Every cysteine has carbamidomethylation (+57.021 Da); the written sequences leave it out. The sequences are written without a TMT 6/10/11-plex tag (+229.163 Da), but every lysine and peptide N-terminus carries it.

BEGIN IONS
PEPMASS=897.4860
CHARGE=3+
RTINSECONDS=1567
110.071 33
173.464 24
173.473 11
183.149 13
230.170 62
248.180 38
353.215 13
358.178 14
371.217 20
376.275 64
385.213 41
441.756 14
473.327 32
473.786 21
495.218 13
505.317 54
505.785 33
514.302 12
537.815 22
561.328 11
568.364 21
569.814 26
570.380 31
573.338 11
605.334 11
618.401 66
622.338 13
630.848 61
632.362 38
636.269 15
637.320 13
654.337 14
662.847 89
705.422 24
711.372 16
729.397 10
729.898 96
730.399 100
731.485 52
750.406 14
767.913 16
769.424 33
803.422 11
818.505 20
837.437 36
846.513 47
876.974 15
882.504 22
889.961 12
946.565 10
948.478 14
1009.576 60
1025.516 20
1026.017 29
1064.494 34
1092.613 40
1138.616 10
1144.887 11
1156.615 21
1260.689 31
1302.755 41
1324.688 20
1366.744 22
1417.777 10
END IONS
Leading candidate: M(ox)LAAHLQQADPIM(ox)YDIIEK (fairly confident, 90%)
Precursor mass error: +5.1 ppm; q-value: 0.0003; From protein: Serine hydroxymethyltransferase (CTHT_0047070, G0S9T2); Location: 53-71; Species: Chaetomium thermophilum
Fragment assignments:
* 662.85 = b10^2
* 618.40 = y3
* 376.28 = y1
* 230.17 = whole tag
* 1009.58 = y6
* 505.32 = y2
* 731.49 = y4
* 846.51 = y5
* 1302.76 = y9-64
* 385.21 = b5^2
* 1092.61 = y7-64
* 632.36 = b4
* 769.42 = b5
* 505.79 = b7^2
* 110.07 = immonium H
* 1260.69 = b10-64
* 569.81 = b8^2
* 705.42 = b5-64
* 1366.74 = y9
* 882.50 = b6
* 568.36 = b4-64
* 1156.62 = y7
* 818.51 = b6-64
* 1324.69 = b10
* 711.37 = b11^2
* 767.91 = b12^2
* 636.27 = int. PIM(ox)YD
* 358.18 = int. PIM(ox)
* 654.34 = b10-17^2
* 441.76 = b6^2
* 561.33 = b3
* 605.33 = b9^2
* 1417.78 = y10-64
* 1138.62 = b8
* 946.57 = b7-64

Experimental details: The sample was prepared from Thermochaetoides thermophila. Experimental condition: strain: CGMCC 3.17990; material: mycelium; medium: CCM medium; time: 3 days growth; temperature: 30, 50 and 55 °C mixed in one TMT set; fraction: 1. Proteolysis: trypsin. The measurements used Q Exactive Plus as the mass spectrometer and HCD for fragmentation.